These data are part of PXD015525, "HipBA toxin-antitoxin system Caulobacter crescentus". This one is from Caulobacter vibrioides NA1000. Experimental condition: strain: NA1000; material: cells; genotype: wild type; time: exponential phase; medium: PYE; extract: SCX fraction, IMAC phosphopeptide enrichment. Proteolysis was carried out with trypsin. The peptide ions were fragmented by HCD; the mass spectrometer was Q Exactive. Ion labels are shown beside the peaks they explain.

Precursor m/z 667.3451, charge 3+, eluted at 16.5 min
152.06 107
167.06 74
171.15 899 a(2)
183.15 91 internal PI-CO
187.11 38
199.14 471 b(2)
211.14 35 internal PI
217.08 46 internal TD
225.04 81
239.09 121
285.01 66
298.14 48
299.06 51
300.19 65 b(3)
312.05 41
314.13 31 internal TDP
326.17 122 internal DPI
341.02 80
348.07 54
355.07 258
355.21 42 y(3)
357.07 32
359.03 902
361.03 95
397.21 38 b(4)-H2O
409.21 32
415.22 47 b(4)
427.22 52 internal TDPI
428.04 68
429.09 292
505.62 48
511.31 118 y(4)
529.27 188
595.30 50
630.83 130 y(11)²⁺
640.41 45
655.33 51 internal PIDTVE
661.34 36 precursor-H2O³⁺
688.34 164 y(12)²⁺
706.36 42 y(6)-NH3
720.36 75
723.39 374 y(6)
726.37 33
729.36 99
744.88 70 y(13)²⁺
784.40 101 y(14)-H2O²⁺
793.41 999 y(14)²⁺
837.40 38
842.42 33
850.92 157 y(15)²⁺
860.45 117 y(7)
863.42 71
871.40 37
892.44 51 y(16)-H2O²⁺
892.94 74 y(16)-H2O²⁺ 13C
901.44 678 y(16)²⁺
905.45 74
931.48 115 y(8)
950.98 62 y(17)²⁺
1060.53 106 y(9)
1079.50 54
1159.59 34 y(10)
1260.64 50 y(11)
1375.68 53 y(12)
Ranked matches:
1. VVTDPIDTVEAHPDRHAK | 0.99
Modifications: none | Chemical formula: C86H138N26O29 | Monoisotopic mass: 1999.0123 Da | Error: +0.6 ppm | Explained intensity: 63% | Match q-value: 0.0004 | From protein: Bifunctional protein PutA (putA, A0A0H3C5Q1) | Organism: Caulobacter vibrioides | Precursor neutral mass: 1999.013 Da | Order not shown by the fragments: P13-D14, H16-K18